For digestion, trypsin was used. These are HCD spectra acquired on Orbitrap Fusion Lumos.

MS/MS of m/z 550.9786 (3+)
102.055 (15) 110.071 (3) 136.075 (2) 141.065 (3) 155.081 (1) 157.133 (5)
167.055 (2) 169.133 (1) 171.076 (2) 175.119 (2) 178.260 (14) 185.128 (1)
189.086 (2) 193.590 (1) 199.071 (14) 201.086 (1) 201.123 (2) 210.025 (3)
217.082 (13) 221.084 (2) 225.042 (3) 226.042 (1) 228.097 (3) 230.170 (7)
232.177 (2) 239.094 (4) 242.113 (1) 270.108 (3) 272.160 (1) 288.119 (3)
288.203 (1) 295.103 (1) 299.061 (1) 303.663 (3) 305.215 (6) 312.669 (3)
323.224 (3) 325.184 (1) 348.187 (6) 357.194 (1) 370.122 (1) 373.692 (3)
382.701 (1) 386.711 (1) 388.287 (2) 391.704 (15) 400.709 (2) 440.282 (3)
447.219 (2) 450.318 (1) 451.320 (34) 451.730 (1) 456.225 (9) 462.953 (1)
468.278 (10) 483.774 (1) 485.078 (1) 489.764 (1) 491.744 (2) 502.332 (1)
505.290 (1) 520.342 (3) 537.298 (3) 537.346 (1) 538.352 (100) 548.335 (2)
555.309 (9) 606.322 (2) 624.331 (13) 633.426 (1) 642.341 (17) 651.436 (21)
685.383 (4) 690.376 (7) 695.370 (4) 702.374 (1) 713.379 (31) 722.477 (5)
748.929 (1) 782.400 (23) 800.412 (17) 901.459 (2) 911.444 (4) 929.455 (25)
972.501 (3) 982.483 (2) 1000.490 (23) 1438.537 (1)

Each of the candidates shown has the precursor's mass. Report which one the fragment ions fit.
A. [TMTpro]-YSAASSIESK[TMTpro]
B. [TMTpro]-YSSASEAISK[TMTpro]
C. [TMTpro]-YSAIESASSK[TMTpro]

Candidate B: [TMTpro]-YSSASEAISK[TMTpro].

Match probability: 99%
Peak labels:
- 451.320: y1
- 538.352: y2
- 651.436: y3
- 722.477: y4
- 468.278: b1
- 555.309: b2
- 642.341: b3
- 713.379: b4
- 800.412: b5
- 929.455: b6
- 1000.490: b7
- 520.342: y2-H2O
- 633.426: y3-H2O
- 537.298: b2-H2O
- 624.331: b3-H2O
- 695.370: b4-H2O
- 782.400: b5-H2O
- 911.444: b6-H2O
- 982.483: b7-H2O
- 440.282: a1
- 685.383: a4
- 901.459: a6
- 972.501: a7
- 157.133: AI-CO internal
- 185.128: AI internal
- 189.086: SE-CO internal
- 199.071: SE-H2O internal
- 201.086: EA internal
- 201.123: IS internal
- 217.082: SE internal
- 270.108: ASE-H2O internal
- 272.160: AIS internal
- 288.119: ASE internal
- 102.055: Imm-E
- 136.075: Imm-Y
- 305.215: intact tag